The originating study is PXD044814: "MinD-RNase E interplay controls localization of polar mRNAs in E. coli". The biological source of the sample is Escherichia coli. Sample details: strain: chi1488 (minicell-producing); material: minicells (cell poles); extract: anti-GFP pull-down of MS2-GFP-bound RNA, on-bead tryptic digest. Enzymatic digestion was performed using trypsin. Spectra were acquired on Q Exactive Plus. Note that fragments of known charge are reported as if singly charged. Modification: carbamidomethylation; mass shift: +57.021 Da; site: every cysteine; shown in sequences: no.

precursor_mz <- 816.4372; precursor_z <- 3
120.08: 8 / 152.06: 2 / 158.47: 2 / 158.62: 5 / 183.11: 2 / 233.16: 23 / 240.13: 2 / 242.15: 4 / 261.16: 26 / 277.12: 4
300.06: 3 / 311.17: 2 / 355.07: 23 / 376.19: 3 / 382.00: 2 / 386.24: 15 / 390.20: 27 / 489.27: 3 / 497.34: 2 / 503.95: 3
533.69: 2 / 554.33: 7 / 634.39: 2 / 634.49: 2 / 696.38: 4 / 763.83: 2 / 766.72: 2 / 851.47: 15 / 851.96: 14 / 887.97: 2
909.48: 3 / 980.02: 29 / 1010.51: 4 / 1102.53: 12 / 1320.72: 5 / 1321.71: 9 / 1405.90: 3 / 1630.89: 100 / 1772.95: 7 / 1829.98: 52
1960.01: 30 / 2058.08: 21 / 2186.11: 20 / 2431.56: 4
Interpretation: IFEVEGAAPAAAPAKQEAAAPAPAAK
Confidence in the match: 90%
Elemental formula: C110H175N29O34
Share of listed intensity explained: 69%
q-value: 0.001
Protein match: Dihydrolipoyllysine-residue acetyltransferase component of pyruvate dehydrogenase complex (aceF, P06959)
Taxon: Escherichia coli
Observed mass: 2446.290 Da
Peptide ends: one end was not made by the enzyme
Assignments: y4 (386.24); y6 +PA (554.33); y14 (1320.72); y15++ +A (696.38); y18 +PAA (1630.89); y19++ +A (851.47); y20 +A (1772.95); y21 +G (1829.98); y22++ +E (980.02); y23 +V (2058.08); b2 +IF (261.16); b3 +E (390.20); b4 +V (489.27); a2 (233.16); internal-AAP (240.13); internal-FE (277.12); internal-AAPA (311.17); internal-FEV (376.19); immonium F (120.08)